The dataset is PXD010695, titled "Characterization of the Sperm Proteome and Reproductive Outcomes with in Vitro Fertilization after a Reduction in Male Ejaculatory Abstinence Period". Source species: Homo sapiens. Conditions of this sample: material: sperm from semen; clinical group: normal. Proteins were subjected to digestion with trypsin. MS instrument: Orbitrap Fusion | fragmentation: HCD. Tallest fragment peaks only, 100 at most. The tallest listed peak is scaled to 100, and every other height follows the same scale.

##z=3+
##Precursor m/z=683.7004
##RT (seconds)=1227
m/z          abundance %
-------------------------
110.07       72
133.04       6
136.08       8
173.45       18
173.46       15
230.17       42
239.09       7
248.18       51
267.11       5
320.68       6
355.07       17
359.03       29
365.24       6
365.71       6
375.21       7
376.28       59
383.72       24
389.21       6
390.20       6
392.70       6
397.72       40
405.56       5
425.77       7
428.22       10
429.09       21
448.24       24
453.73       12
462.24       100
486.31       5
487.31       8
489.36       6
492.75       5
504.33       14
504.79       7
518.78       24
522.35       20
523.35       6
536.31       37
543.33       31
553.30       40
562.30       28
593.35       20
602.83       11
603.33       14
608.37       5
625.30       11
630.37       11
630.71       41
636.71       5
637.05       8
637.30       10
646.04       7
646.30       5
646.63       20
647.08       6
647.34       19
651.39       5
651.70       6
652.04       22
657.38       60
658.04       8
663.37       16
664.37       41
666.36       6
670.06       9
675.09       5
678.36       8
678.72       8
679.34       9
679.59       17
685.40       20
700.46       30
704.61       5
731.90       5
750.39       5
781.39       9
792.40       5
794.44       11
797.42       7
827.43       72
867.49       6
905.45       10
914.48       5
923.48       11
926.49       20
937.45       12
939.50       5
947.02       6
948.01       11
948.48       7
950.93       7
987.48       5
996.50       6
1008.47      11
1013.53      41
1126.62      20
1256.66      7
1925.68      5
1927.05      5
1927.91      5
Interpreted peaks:
m/z 376.28: y1
m/z 536.31: y2
m/z 664.37: y3
m/z 827.43: y4
m/z 926.49: y5
m/z 1013.53: y6
m/z 1126.62: y7
m/z 543.33: b3
m/z 657.38: b4
m/z 794.44: b5
m/z 397.72: b5 2+
m/z 923.48: b6
m/z 462.24: b6 2+
m/z 518.78: b7 2+
m/z 562.30: b8 2+
m/z 647.34: y3-NH3
m/z 996.50: y6-NH3
m/z 389.21: b5-NH3 2+
m/z 453.73: b6-NH3 2+
m/z 553.30: b8-H2O 2+
m/z 602.83: b9-H2O 2+
m/z 267.11: internal HE
m/z 110.07: immonium H
m/z 133.04: immonium C(cam)
m/z 136.08: immonium Y
m/z 230.17: cleaved tag
m/z 603.33: b9-H2O 2+ isotope
Leading candidate: (tmt)-VVDNHEISVYQC(cam)K(tmt) [confident]
Mods: a TMT 6/10/11-plex tag on the N-terminus, carbamidomethylation on C12 and a TMT 6/10/11-plex tag on K13
Molecular formula: C84[13C]8H147N21[15N]2O27S
Monoisotopic mass: 2048.0767 Da
Precursor mass error: +1.3 ppm
Explained intensity: 51%
Cleavages seen: 10 of 12
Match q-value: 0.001
Protein match: Glyceraldehyde-3-phosphate dehydrogenase, testis-specific (GAPDHS, O14556)
Protein positions: 139-151
Protein's organism: Homo sapiens